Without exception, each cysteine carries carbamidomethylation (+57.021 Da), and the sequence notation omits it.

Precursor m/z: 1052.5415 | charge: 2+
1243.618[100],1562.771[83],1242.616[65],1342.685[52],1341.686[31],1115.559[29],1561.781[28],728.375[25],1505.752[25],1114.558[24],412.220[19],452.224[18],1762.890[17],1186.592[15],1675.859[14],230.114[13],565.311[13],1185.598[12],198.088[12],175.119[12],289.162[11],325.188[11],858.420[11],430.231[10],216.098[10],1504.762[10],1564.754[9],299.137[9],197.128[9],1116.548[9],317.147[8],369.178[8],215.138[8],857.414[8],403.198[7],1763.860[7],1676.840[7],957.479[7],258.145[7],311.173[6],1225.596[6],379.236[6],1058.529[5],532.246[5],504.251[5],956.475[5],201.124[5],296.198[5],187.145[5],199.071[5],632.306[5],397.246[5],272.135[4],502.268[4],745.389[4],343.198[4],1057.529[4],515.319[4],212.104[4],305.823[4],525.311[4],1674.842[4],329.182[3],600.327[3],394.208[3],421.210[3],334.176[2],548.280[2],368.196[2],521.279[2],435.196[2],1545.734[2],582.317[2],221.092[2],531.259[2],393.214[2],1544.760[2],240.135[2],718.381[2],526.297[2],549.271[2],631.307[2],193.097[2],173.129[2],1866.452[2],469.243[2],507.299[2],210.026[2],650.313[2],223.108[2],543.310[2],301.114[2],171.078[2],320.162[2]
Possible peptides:
#1 LTQSLGYVGAGTVEYLYNR (99%)
Mods: none
Molecular formula: C95H146N24O30
Precursor error: +2.3 ppm
Intensity explained: 51%
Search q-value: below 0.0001
Neutral mass: 2103.068 Da
Matched peaks: {"y1": 175.119, "a2": 187.145, "b2-H2O": 197.128, "AGT-H2O internal": 212.104, "b2": 215.138, "AGT internal": 230.114, "SLG-H2O internal": 240.135, "SLG internal": 258.145, "y2-NH3": 272.135, "y2": 289.162, "TQS-H2O internal": 299.137, "QSL-H2O internal": 311.173, "TQS internal": 317.147, "GYV internal": 320.162, "b3-H2O": 325.188, "QSL internal": 329.182, "LGY internal": 334.176, "b3": 343.198, "b4-H2O": 412.220, "SLGY internal": 421.210, "b4": 430.231, "y3-NH3": 435.196, "y3": 452.224, "a5": 515.319, "b5-H2O": 525.311, "b5-NH3": 526.297, "b5": 543.310, "y4-NH3": 548.280, "y9-NH3²⁺": 549.271, "y4": 565.311, "b6-H2O": 582.317, "b6": 600.327, "y5": 728.375, "b7-H2O": 745.389, "y6": 857.414, "y7": 956.475, "y8": 1057.529, "y8 13C": 1058.529, "y9": 1114.558, "y9 13C": 1115.559, "y10": 1185.598, "y10 13C": 1186.592, "y11-NH3": 1225.596, "y11": 1242.616, "y12": 1341.686, "y13": 1504.762, "y14-NH3": 1544.760, "y14": 1561.781, "y15": 1674.842}

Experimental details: Sample species: Toxoplasma gondii RH. Recorded for this sample: strain: RH; material: tachyzoites (purified from human foreskin fibroblasts); treatment: biotin 160 µM; time: 18 h; medium: D10 medium on human foreskin fibroblasts; extract: streptavidin pull-down of biotinylated proteins, on-bead trypsin digest. The proteins underwent trypsin digestion. Mass spectrometer used: Q Exactive.